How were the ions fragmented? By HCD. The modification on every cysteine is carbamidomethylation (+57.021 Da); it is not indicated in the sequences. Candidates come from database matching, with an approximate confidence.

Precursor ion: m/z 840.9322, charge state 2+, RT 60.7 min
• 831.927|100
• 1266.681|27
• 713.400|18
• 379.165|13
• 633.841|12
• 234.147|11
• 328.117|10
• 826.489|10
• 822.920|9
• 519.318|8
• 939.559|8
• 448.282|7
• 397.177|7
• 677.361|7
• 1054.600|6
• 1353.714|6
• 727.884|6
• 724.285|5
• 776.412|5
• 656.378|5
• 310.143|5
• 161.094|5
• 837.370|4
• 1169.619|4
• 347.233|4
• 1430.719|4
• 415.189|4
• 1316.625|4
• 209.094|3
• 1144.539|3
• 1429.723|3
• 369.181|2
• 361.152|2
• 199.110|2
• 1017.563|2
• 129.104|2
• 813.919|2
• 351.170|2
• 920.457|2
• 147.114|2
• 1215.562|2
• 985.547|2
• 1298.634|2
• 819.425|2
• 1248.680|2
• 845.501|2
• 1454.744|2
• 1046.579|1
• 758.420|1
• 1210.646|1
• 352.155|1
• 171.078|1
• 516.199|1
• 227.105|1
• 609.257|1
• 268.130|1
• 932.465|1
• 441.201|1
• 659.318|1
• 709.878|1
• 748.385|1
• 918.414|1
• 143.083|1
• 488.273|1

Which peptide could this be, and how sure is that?
EPTSPDDILGHATISK, probability 99%

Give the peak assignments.
129.104 [y1-H2O]; 147.114 [y1]; 199.110 [a2]; 209.094 [b2-H2O]; 227.105 [b2]; 234.147 [y2]; 310.143 [b3-H2O]; 328.117 [internal PDD]; 347.233 [y3]; 397.177 [b4-H2O]; 415.189 [b4]; 441.201 [internal PDDI]; 448.282 [y4]; 519.318 [y5]; 609.257 [b6-H2O]; 633.841 [y12 2+]; 656.378 [y6]; 677.361 [y13 2+]; 713.400 [y7]; 724.285 [b7-H2O]; 727.884 [y14 2+]; 776.412 [y15 2+]; 826.489 [y8]; 831.927 [p-H2O 2+]; 837.370 [b8-H2O]; 1054.600 [y10]; 1144.539 [b11-H2O]; 1169.619 [y11]; 1215.562 [b12-H2O]; 1248.680 [y12-H2O]; 1266.681 [y12]; 1316.625 [b13-H2O]; 1353.714 [y13]; 1429.723 [b14-H2O]; 1430.719 [b14-H2O isotope]

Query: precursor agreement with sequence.
theoretical_mz=840.9256; error=+7.9 ppm.

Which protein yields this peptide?
Mitochondrial enolase superfamily member 1 (ENOSF1, Q7L5Y1), residues 277 to 292.

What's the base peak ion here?
For m/z 831.927, the assignment is p-H2O 2+: the whole peptide after loss of water.